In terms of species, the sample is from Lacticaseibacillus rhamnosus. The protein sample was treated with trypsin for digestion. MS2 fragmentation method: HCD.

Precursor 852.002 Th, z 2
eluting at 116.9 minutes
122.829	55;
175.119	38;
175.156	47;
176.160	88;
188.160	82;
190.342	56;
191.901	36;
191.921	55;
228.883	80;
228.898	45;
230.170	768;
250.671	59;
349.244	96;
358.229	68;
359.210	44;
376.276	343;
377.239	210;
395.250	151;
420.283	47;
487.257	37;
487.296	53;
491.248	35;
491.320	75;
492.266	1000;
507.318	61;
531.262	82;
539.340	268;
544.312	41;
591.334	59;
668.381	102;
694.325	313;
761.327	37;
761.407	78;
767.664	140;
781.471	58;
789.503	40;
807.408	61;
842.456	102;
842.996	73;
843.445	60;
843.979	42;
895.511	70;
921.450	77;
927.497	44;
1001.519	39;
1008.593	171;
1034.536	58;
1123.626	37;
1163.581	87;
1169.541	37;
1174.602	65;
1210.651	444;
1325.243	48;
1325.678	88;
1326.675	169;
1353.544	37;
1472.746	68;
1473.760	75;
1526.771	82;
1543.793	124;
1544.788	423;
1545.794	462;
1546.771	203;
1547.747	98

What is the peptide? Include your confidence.
[TMT6plex]-QWQELSGGLVK[TMT6plex], probable, 95%

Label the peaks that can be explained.
y1 = 376.276; y6 = 789.503; y6^2 = 395.250; b1 = 358.229; b2 = 544.312; b6 = 1001.519; y8-18^2 = 507.318; b9-18 = 1210.651; prec-18^2 = 842.996; intact tag = 230.170

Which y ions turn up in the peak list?
y1 and y6.

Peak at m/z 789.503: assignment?
The ion at m/z 789.503 is y6, corresponding to the last 6 residues (SGGLVK), charge 1+.

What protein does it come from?
N-acetylglucosamine-6-phosphate deacetylase (BWR10_08860, A0AAX0K2D1), residues 157 to 167 (shared; other genes: 1).

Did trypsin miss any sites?
Count: 0.